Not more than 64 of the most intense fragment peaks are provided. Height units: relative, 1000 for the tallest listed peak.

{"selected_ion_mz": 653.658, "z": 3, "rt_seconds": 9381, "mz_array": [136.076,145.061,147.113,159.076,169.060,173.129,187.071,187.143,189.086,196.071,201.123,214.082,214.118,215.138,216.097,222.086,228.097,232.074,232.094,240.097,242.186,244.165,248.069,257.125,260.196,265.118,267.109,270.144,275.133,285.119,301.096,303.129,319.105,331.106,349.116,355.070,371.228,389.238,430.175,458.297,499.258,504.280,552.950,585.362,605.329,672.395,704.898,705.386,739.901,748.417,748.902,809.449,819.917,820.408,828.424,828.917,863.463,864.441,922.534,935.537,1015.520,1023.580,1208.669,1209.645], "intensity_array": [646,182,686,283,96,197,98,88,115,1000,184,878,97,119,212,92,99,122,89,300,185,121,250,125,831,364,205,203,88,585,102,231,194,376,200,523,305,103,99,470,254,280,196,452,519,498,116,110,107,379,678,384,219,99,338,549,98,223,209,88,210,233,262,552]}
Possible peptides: {"GSSAC[Carbamidomethyl]STVN[Deamidated]ATLHSPVELK": "85%", "something unlisted": "15%"}
Mods: carbamidomethylation on C5 and deamidation on N9
Elemental formula: C81H135N23O31S
Theoretical neutral mass: 1957.9415 Da
Bonds covered: 14 of 18
Source protein: Nucleophosmin (TRIADDRAFT_58657, B3S3B2)
Location: 80-98
Precursor neutral mass: 1957.952 Da
Marked peaks:
ion	m/z
b2	145.061
y1	147.113
int(SA)	159.076
int(TV-CO)	173.129
int(N[Deamidated]A)	187.071
int(TL-CO)	187.143
int(ST)	189.086
int(TV)	201.123
b3-H2O	214.082
int(TL)	215.138
int(AC[Carbamidomethyl])	232.074
b3	232.094
y2-H2O	242.186
int(C[Carbamidomethyl]S)	248.069
y2	260.196
a4	275.133
b4-H2O	285.119
int(SAC[Carbamidomethyl]-H2O)	301.096
b4	303.129
int(SAC[Carbamidomethyl])	319.105
int(C[Carbamidomethyl]ST-H2O)	331.106
int(C[Carbamidomethyl]ST)	349.116
y3-H2O	371.228
y3	389.238
y5	585.362
y11 2+	605.329
y6	672.395
y13 2+	705.386
y14-H2O 2+	739.901
y14 2+	748.902
y7	809.449
y15-H2O 2+	819.917
y15-NH3 2+	820.408
y15 2+	828.917
y16 2+	864.441
y8	922.534
y9	1023.580
y11	1209.645

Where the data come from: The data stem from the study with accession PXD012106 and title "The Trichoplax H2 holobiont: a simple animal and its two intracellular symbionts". Material from Trichoplax sp. H2 was analysed. The digestion used trypsin. Spectra from Q Exactive, fragmentation method HCD.